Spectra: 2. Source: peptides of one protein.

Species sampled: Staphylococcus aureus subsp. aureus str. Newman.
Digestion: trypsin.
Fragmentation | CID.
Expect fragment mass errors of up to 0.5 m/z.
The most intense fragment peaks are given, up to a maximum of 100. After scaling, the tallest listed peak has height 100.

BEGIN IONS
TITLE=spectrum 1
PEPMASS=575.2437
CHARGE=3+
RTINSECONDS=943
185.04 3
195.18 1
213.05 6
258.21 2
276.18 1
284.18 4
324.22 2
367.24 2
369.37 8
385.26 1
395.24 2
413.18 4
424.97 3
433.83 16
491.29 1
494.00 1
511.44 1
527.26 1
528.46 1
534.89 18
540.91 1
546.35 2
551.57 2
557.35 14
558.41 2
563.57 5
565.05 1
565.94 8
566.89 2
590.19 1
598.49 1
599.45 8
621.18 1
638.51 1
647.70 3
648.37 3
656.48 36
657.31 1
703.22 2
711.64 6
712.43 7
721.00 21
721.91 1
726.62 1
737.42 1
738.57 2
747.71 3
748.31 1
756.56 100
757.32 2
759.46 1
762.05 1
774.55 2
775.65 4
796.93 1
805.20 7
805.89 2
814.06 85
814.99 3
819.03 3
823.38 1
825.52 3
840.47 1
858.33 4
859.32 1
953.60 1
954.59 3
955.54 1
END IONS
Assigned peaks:
- y5^2, 369.37
- y6^2, 433.83
- y8^2, 534.89
- y9^2, 599.45
- y10^2, 656.48
- y11^2, 721.00
- y12^2, 756.56
- y13^2, 814.06
- b2, 213.05
- b3, 284.18
- b4, 413.18
- b8, 858.33
- a2, 185.04
- b8 isotope, 859.32
Suggested sequence: PDAENESDENRYER - secure, 99%

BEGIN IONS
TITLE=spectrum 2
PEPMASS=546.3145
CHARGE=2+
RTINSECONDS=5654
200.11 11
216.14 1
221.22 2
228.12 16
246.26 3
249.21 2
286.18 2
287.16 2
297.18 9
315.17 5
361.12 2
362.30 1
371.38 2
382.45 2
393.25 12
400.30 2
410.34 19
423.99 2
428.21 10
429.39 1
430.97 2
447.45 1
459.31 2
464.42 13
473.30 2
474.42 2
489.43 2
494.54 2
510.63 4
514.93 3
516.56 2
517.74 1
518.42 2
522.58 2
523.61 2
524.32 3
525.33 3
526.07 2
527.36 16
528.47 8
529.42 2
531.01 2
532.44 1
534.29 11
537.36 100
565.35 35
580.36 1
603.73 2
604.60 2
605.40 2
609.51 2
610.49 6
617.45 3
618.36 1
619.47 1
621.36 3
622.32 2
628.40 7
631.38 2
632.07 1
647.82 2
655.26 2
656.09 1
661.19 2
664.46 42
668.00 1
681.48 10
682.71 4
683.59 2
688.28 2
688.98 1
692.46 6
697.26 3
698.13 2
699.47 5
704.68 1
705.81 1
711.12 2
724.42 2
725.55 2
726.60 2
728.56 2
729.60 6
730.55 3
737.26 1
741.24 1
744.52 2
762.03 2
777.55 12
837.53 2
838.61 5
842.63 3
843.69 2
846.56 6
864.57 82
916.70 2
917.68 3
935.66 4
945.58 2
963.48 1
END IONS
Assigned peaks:
- y2, 246.26
- y3, 393.25
- y4, 464.42
- y5, 565.35
- y6, 664.46
- y7, 777.55
- y8, 864.57
- y9, 935.66
- b2, 228.12
- b3, 315.17
- b4, 428.21
- b5, 527.36
- b6, 628.40
- b7, 699.47
- b3-18, 297.18
- b4-18, 410.34
- b6-18, 610.49
- b7-18, 681.48
- a2, 200.11
- a4, 400.30
- prec-18^2, 537.36
- b4 isotope, 429.39
Suggested sequence: [Carbamidomethyl]-VASLVTAFAR - probable, 85%

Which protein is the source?
Citrate synthase (citZ, A0A0H3K8Z0).

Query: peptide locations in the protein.
PDAENESDENRYER (107-120), VASLVTAFAR (128-137).

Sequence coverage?
24 of the 373 residues, or 6%.